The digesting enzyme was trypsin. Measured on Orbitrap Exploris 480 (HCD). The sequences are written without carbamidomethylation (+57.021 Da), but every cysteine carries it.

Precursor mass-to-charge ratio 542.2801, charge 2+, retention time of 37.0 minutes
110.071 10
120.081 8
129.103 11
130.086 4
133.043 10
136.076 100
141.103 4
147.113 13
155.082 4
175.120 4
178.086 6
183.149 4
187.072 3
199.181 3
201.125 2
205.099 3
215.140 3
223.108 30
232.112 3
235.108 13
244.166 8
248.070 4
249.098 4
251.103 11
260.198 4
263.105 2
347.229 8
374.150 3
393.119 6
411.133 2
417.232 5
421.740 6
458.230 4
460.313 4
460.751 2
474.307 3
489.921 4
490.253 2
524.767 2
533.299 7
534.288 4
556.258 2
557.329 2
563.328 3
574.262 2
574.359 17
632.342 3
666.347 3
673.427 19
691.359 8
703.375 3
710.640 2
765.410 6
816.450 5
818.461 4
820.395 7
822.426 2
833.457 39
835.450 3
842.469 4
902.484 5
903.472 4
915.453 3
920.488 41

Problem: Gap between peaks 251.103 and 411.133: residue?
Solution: The gap equals 160.030 and corresponds to cysteine (C) with carbamidomethylation, which has a residue mass of 160.031.

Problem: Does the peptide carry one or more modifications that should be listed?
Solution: No, none to report.

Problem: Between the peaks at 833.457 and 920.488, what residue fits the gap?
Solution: That is a gap of 87.031, so it matches serine (S) (residue mass 87.032).

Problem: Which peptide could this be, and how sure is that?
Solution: YSCVNLSIK
Match probability: 99%

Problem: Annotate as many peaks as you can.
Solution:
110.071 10 none
120.081 8 none
129.103 11 y1-H2O
130.086 4 y1-NH3
133.043 10 C(cam) immonium
136.076 100 Y immonium
141.103 4 none
147.113 13 y1
155.082 4 none
175.120 4 none
178.086 6 none
183.149 4 none
187.072 3 none
199.181 3 none
201.125 2 LS internal
205.099 3 none
215.140 3 none
223.108 30 a2
232.112 3 none
235.108 13 none
244.166 8 none
248.070 4 SC internal
249.098 4 none
251.103 11 b2
260.198 4 y2
263.105 2 none
347.229 8 y3
374.150 3 CVN internal
393.119 6 none
411.133 2 b3
417.232 5 y7++
421.740 6 none
458.230 4 none
460.313 4 y4
460.751 2 y8++
474.307 3 none
489.921 4 none
490.253 2 none
524.767 2 none
533.299 7 none
534.288 4 none
556.258 2 none
557.329 2 y5-NH3
563.328 3 none
574.262 2 none
574.359 17 y5
632.342 3 none
666.347 3 none
673.427 19 y6
691.359 8 none
703.375 3 none
710.640 2 none
765.410 6 none
816.450 5 none
818.461 4 none
820.395 7 none
822.426 2 none
833.457 39 y7
835.450 3 none
842.469 4 none
902.484 5 y8-H2O
903.472 4 none
915.453 3 none
920.488 41 y8

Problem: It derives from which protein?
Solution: Gasdermin-D (Gsdmd, Q9D8T2), residues 55 to 63.

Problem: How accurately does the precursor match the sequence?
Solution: The expected m/z is 542.2788, making the error +2.4 ppm.

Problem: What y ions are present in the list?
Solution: y1, y2, y3, y4, y5, y6, y7 and y8.

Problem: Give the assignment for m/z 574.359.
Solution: At m/z 574.359: y5, corresponding to the last 5 residues (NLSIK), charge 1+.